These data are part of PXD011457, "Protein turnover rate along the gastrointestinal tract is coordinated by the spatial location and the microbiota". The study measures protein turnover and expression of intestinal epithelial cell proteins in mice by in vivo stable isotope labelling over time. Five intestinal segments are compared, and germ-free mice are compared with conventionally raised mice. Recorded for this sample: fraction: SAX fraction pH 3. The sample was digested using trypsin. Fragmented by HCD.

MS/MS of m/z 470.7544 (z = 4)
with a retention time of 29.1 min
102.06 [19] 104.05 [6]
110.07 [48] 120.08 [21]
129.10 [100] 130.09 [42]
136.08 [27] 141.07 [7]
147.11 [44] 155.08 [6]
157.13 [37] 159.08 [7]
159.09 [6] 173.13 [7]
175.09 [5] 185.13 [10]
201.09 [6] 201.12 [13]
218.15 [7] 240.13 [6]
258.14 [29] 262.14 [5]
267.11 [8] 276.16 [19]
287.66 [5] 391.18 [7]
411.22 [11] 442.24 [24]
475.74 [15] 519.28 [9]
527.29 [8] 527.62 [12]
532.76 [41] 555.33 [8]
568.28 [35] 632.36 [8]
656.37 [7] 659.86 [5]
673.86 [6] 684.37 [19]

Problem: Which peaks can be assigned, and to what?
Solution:
102.06: imm. E
110.07: imm. H
120.08: b2-NH3 2+
129.10: y1-H2O
130.09: y1-NH3
147.11: y1
157.13: AL-CO internal
185.13: AL internal
258.14: y2-H2O
267.11: EH internal
276.16: y2
391.18: y3
411.22: b7 2+
442.24: b4
475.74: b8 2+
519.28: y4
532.76: b9 2+
555.33: b5
568.28: b10 2+
632.36: y5
656.37: a6
684.37: b6

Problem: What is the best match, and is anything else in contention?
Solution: RVADLEHENALLKDEK, probability 99%

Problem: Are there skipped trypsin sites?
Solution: Count: 2. Location: after R1 and K13.

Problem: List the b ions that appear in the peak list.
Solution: b4, b5, b6, b7, b8, b9 and b10.

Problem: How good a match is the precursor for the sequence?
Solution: The deviation from the calculated m/z of 470.7523 is +4.5 ppm.

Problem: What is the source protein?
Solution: Unconventional myosin-Vb (Myo5b, P21271), residues 1017 to 1032.